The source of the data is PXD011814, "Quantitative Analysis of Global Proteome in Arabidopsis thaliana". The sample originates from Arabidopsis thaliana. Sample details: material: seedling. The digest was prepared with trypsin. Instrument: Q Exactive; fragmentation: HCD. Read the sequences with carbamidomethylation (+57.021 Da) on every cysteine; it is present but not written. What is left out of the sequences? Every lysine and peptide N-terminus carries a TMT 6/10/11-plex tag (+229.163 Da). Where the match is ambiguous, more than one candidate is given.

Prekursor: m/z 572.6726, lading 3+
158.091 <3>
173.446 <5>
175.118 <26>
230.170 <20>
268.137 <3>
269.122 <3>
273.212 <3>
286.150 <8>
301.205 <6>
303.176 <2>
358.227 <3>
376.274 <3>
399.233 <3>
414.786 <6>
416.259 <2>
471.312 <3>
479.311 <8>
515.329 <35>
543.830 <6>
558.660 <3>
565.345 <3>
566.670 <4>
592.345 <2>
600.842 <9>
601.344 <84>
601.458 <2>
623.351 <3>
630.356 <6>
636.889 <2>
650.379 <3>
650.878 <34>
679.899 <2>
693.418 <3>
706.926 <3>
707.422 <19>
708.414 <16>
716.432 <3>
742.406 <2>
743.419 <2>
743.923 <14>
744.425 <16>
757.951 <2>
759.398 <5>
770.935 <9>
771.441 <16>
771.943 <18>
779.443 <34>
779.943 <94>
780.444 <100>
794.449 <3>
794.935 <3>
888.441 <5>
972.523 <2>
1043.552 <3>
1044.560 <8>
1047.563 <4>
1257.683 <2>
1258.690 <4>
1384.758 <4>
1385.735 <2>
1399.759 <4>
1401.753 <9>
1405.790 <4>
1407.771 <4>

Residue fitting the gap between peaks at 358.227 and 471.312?
Peak-to-peak difference 113.085; matches leucine or isoleucine (L/I), residue mass 113.084.

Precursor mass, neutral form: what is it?
Taking the proton mass 1.00728 off the m/z and then multiplying by 3 gives 1714.996 Da.

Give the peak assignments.
175.12 is y1 | 303.18 is y2 | 416.26 is y3 | 515.33 is y4 | 630.36 is y5 | 759.40 is y6 | 888.44 is y7 | 623.35 is y8++ | 679.90 is y9++ | 708.41 is y10++ | 301.21 is b1 | 358.23 is b2 | 471.31 is b3 | 414.79 is b4++ | 479.31 is b5++ | 543.83 is b6++ | 601.34 is b7++ | 650.88 is b8++ | 707.42 is b9++ | 771.44 is b10++ | 158.09 is y1-NH3 | 286.15 is y2-NH3 | 399.23 is y3-NH3 | 592.35 is b7-H2O++ | 273.21 is a1 | 566.67 is p-H2O+++ | 230.17 is tag ion | 771.94 is b10++ 13C

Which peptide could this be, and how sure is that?
AGLKEEDVLQR (firm, 99%)

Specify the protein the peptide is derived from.
Cysteine--tRNA ligase, chloroplastic/mitochondrial (SYCO, F4IPY2), residues 498 to 508 (other genes whose proteins hold it: 1).

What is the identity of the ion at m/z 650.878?
The peak at m/z 650.878 comes from b8++, that is, the first 8 residues (AGLKEEDV), charge 2+.